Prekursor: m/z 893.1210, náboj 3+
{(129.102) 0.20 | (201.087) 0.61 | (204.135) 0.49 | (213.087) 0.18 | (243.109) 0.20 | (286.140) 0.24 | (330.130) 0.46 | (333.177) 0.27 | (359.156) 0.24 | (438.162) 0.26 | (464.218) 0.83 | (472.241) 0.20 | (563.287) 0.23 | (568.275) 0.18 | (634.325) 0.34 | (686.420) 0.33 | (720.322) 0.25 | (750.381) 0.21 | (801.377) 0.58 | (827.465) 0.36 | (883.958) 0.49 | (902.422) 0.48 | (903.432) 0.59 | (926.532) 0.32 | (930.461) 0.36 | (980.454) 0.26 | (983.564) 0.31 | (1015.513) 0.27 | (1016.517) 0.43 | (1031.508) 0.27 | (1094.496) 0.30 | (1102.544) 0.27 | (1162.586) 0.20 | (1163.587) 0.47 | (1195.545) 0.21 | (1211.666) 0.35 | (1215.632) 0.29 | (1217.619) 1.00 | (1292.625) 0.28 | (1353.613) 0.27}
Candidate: ASEAIKGAVVGIDLGTTNSC[+57.0215]VAVMEGK (98%)
Calculated monoisotopic mass: 2676.3463 Da
Precursor error: -1.9 ppm
Share of listed intensity explained: 36%
Bond coverage: 14 of 26
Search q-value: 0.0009
Protein: Stress-70 protein, mitochondrial (Hspa9, P38647)
Position in protein: 47-73
Species: Mus musculus
Precursor neutral mass: 2676.341 Da
Residues the ladder does not order: A1-A4, K6-V9, G11-D13, G15-T16, S19-V21, G26-K27
Ions assigned: 204.135 [y2], 333.177 [y3], 464.218 [y4], 563.287 [y5], 634.325 [y6], 980.454 [y9], 1094.496 [y10], 1195.545 [y11], 1353.613 [y13], 359.156 [b4], 472.241 [b5], 827.465 [b9], 926.532 [b10], 1211.666 [b13], 129.102 [y1-H2O], 286.140 [int(GID)]

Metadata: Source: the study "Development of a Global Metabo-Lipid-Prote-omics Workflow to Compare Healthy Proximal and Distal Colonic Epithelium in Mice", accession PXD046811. Source organism: Mus musculus. The sample: genotype: wild type; health: healthy. Proteins were cut into peptides with trypsin. Data were collected with HCD fragmentation on Q Exactive HF-X.